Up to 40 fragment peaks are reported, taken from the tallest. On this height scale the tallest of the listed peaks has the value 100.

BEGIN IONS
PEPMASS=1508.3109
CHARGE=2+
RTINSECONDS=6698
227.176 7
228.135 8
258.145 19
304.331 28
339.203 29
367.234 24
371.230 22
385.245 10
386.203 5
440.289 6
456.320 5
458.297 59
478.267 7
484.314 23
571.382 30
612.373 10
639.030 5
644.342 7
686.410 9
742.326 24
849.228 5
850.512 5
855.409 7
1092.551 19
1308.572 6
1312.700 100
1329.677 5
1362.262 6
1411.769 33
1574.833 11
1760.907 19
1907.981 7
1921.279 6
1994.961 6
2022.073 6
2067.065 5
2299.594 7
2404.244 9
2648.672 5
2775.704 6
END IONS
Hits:
- LISAVQPLQGTFWYVPSAEELDLPTLK (prob. 90%)
Modifications: none
Calculated monoisotopic mass: 3014.6005 Da
Share of listed intensity explained: 74%
Order not fixed by the main ion series: S3-A4, P7-T11, P16-L21, P24-K27
Annotated peaks:
227.18 → b2
228.14 → int. VQ
258.15 → int. SAV
339.20 → int. QPL
367.23 → b4-H2O
371.23 → int. ISAV
385.25 → b4
386.20 → int. SAVQ
440.29 → y4-H2O
456.32 → a5
458.30 → y4
484.31 → b5
571.38 → y5
612.37 → b6
644.34 → int. PLQGTF
686.41 → y6
1312.70 → y12
1411.77 → y13
1574.83 → y14
1760.91 → y15
1907.98 → y16
2404.24 → y21

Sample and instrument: enzyme=trypsin. The experiment used Q Exactive as its mass spectrometer.